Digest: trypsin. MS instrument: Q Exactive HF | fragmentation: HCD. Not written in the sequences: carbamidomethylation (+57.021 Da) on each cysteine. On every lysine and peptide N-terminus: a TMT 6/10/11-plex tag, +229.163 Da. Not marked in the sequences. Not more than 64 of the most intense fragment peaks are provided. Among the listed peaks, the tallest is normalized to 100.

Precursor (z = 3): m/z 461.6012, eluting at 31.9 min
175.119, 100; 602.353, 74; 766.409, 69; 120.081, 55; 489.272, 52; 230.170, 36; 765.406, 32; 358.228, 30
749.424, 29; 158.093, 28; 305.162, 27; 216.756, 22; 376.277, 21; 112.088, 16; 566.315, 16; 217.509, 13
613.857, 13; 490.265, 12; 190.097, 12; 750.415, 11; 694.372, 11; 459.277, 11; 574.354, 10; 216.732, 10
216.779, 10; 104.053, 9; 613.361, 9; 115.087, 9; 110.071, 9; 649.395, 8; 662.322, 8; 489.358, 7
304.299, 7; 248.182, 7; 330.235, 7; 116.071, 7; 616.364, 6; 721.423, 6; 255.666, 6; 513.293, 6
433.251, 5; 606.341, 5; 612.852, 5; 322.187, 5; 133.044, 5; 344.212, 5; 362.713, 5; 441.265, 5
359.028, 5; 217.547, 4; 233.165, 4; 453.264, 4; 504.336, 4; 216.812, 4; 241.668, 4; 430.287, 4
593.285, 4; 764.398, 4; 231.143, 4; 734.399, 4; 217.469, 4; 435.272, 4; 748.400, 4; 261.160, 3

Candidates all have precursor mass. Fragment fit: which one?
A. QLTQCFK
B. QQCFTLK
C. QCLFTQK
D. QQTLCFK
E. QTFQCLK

Best fit: E

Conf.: 0.98
Peak labels: 120.08 = imm F | 133.04 = imm C(cam) | 230.17 = cleaved tag | 330.24 = a1 | 358.23 = b1 | 376.28 = y1 | 441.27 = b2-H2O | 459.28 = b2 | 489.36 = y2 | 513.29 = y6++ | 606.34 = b3 | 649.40 = y3 | 734.40 = b4